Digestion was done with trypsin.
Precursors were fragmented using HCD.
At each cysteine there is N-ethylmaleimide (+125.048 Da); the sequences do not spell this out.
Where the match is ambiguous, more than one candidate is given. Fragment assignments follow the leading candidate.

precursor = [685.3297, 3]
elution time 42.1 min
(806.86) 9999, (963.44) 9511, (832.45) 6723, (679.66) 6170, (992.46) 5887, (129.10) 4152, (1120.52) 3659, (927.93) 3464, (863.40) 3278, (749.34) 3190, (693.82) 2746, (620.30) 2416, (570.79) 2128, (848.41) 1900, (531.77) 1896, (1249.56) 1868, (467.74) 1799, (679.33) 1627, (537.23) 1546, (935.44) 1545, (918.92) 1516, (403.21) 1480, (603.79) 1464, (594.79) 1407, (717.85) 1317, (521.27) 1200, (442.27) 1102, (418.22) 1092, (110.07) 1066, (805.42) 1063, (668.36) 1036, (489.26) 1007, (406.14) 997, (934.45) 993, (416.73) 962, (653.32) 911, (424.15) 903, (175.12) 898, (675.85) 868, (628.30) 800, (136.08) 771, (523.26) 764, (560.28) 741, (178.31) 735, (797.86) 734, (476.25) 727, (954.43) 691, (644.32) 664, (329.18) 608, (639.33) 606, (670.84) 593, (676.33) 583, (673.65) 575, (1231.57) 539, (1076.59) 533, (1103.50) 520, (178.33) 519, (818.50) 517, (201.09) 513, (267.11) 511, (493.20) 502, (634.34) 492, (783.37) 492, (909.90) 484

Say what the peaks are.
110.07: imm. H
175.12: y_1
201.09: int(AE)
267.11: int(EH)
329.18: b_3
403.21: b_7++
418.22: y_3
442.27: b_4
467.74: b_8++
489.26: y_4
493.20: int(PEHE)
523.26: b_9-NH3++
531.77: b_9++
560.28: b_10++
594.79: b_11-H2O++
603.79: b_11++
620.30: y_5
644.32: b_12-H2O++
653.32: b_12++
668.36: b_6
679.33: precursor-H2O+++
679.66: precursor-NH3+++
693.82: y_12++
717.85: b_13++
749.34: y_6
783.37: b_14++
797.86: y_14-H2O++
805.42: b_7
806.86: y_14++
848.41: y_7
863.40: y_15++
918.92: y_16-H2O++
927.93: y_16++
935.44: y_8
954.43: y_17-H2O++
963.44: y_17++
992.46: y_9
1103.50: y_10-NH3
1120.52: y_10
1249.56: y_11

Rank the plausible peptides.
KAELPEHEQGSVEMAGWR, secure, 99%